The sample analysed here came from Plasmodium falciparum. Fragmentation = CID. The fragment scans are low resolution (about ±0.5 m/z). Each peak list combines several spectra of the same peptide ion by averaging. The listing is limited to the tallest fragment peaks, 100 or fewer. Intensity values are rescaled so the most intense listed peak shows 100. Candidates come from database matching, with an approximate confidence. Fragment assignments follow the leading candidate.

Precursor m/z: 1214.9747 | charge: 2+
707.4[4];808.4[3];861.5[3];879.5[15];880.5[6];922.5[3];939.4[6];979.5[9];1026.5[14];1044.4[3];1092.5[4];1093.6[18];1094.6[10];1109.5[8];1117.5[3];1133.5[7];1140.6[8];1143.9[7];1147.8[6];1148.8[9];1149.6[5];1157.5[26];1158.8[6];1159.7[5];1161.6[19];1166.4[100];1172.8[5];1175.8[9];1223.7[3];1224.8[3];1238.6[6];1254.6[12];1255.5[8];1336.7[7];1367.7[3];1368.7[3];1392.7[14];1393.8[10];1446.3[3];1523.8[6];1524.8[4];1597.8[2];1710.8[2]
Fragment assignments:
979.5: y8
1093.6: y9 +N
1392.7: y12 +GLE
1523.8: y13 +M
808.4: b7-H3PO4
939.4: b8-H3PO4
1109.5: b10-H3PO4
1238.6: b11-H3PO4
1166.4: parent-H3PO4(2+)
1094.6: y9 iso1
1393.8: y12 iso1
1524.8: y13 iso1
ID: GYES[+79.9663]DNC[+57.0215]MGLENNQDAQYLK
Posterior probability: 0.90
Mods: phosphorylation on S4 and carbamidomethylation on C7; Molecular formula: C96H146N27O41PS2; Theoretical neutral mass: 2427.9349 Da; Cleavages seen: 4 of 19